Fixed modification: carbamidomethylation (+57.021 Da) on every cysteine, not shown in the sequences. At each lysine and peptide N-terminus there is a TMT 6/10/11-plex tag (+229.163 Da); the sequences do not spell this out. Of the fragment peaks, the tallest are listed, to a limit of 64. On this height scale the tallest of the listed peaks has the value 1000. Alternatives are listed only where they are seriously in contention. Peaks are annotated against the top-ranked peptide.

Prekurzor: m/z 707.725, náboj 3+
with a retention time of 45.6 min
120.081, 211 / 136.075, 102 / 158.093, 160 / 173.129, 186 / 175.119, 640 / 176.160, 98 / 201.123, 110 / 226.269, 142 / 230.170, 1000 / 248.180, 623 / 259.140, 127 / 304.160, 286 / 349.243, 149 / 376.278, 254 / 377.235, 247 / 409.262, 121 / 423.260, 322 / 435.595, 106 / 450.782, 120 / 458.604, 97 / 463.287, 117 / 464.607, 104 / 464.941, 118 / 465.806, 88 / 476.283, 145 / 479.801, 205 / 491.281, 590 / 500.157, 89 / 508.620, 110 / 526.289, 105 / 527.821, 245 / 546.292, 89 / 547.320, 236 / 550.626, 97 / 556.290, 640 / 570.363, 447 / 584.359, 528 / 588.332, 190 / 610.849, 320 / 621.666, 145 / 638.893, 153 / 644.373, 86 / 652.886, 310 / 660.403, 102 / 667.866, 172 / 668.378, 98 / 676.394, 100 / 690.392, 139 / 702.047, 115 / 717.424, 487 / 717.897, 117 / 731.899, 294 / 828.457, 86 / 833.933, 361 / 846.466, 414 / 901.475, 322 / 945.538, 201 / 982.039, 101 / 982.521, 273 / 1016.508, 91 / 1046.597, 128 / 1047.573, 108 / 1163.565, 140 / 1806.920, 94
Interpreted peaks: y1 +R at 175.119; y2 +E at 304.160; y4 +LE at 546.292; y7 +NQL at 901.475; y8 +D at 1016.508; y9 +F at 1163.565; b3(2+) +EKE at 423.260; b4(2+) +I at 479.801; b6(2+) +FD at 610.849; b7(2+) +N at 667.866; b8(2+) +Q at 731.899; y1-NH3 at 158.093; precursor-NH3(3+) at 702.047; immonium F at 120.081; whole tag at 230.170
Potential peptides:
1) EKEIFDNQLLEER | 99%
Modified residues: only the fixed ones
Chemical formula: C88[13C]8H155N21[15N]2O30
Theoretical neutral mass: 2120.1519 Da
Share of listed intensity explained: 31%
Backbone bonds with an ion: 9 of 12
Source protein: PWWP domain-containing DNA repair factor 3A (PWWP3A, Q2TAK8)
Taxon: Homo sapiens
Order not fixed by the main ion series: E1-E3, L10-E11

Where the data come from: The origin of the sample is Homo sapiens. Recorded for this sample: strain: SaOS-2; material: osteosarcoma cells; tmt mix: MST4 overexpression and empty vector control, three replicates each. The digestion used trypsin. Acquisition: HCD on Orbitrap Fusion.